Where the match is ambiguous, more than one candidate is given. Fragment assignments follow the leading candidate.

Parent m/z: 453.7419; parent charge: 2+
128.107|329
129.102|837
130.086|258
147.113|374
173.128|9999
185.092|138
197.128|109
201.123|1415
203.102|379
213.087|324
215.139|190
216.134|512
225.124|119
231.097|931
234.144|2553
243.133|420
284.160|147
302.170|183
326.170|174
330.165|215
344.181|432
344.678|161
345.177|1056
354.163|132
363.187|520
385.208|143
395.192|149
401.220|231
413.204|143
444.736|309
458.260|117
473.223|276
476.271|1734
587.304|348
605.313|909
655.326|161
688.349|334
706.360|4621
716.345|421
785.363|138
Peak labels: {"y1": 147.113, "y2": 234.144, "y3": 363.187, "y4": 476.271, "y5": 605.313, "y6": 706.360, "b2": 201.123, "b3": 302.170, "y1-H2O": 129.102, "y1-NH3": 130.086, "y2-H2O": 216.134, "y3-H2O": 345.177, "y4-H2O": 458.260, "y5-H2O": 587.304, "y6-H2O": 688.349, "y6-H2O²⁺": 344.678, "y7-H2O²⁺": 401.220, "b3-H2O": 284.160, "b4-H2O": 413.204, "b6-H2O": 655.326, "a2": 173.128, "precursor-H2O²⁺": 444.736, "int. LT-H2O": 197.128, "int. TE-CO": 203.102, "int. TE-H2O": 213.087, "int. LT": 215.139, "int. EL-H2O": 225.124, "int. TE": 231.097, "int. EL": 243.133, "int. LTE-H2O": 326.170, "int. LES": 330.165, "int. LTE": 344.181, "int. TELE": 473.223}
Rank 1: SLTELESK - 0.99
Modifications: none; Molecular formula: C38H67N9O16; Matched intensity: 95%; Neutral mass: 905.469 Da

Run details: Sample from Homo sapiens. Enzymatic digestion was performed using trypsin. The spectra were recorded with HCD fragmentation.